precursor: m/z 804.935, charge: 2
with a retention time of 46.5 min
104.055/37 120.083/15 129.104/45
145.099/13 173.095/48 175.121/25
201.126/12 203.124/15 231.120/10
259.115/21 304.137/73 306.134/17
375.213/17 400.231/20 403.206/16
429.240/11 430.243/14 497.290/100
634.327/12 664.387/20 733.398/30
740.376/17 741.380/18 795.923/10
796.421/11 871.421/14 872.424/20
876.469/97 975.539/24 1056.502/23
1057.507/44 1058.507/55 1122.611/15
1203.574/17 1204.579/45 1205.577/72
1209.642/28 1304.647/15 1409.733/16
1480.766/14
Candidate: KAAESFVPDNVLYR 99%
Mods: none
Share of listed intensity explained: 28%
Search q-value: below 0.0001
Residues the ladder does not order: A3-E4, P8-D9, N10-Y13
Annotated peaks: y1 (175.121) | y5 (664.387) | y7 (876.469) | y8 (975.539) | y9 (1122.611) | y10 (1209.642) | y12 (1409.733) | y13 (1480.766) | b6 (634.327) | b7 (733.398) | p-H2O(2+) (795.923) | p-NH3(2+) (796.421) | immonium F (120.083)
Likely co-fragmented peptide: TAMVFGQMNEPPGAR (2+), giving b2 (173.095) | b3 (304.137) | b4 (403.206) | y5 (497.290) | y7 (740.376) | y8 (871.421) | y10 (1056.502) | y11 (1203.574)

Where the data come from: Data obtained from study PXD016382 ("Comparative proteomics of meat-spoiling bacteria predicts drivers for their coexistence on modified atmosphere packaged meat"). The sample: material: bacterial cells; medium: meat simulation medium; time: exponential growth phase. Proteolysis was carried out with trypsin. Peptides were fragmented with HCD and the spectra were recorded on Q Exactive HF-X.